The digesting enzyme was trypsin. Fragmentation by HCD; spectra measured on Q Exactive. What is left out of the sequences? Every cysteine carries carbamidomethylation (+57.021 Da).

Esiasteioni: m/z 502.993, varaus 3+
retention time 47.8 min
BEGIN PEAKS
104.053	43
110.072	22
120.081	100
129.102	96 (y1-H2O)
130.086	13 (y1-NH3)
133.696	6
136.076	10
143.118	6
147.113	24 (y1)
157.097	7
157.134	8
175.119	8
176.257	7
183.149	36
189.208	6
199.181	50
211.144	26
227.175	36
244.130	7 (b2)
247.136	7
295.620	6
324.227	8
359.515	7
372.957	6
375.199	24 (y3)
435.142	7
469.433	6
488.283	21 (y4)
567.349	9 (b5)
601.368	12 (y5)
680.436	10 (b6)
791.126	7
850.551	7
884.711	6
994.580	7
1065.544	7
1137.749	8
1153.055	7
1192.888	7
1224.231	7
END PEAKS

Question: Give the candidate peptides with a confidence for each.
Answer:
1. DKIPILIIILNNK (secure)

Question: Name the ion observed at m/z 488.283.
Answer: The peak at m/z 488.283 is the ion y4, which here means the last 4 residues (LNNK), charge 1+.

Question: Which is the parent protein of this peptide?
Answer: Thiamine pyrophosphate-binding protein (EAY07_07235, A0AAW4AUV2), residues 459 to 471; number of other genes with the same peptide: 2.